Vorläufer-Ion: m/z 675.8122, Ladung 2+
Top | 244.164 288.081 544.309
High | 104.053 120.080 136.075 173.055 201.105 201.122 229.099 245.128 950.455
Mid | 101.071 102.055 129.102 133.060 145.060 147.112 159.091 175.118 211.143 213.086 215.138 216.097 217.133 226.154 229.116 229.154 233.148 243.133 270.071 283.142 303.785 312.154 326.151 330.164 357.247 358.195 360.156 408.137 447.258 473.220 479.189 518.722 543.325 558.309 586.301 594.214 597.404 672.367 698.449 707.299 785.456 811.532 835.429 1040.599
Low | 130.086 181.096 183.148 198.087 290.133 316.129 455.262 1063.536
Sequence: DGDIDYEWLPK
ID confidence: 99%
Molecular formula: C62H87N13O21
Explained intensity: 41%
Protein match: Translocon-associated protein subunit alpha (LOC116305411, A0A6P8IVP0)
Residues the ladder does not order: D1-G2
Peak assignments:
102.055 immonium E
129.102 y1-18
130.086 y1-17
136.075 immonium Y
145.060 a2
147.112 y1
159.091 immonium W
173.055 b2
226.154 y2-18
244.164 y2
270.071 b3-18
288.081 b3
357.247 y3
408.137 int DYE
479.189 int YEW
543.325 y4
594.214 int DYEW
672.367 y5
835.429 y6
950.455 y7
1063.536 y8

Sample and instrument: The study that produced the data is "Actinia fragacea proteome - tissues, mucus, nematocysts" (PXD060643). Organism: Actinia fragacea. Conditions of this sample: extract: SDT buffer protein extract, trypsin digest. Digestion: trypsin. The measurements used Q Exactive HF as the mass spectrometer and HCD for fragmentation.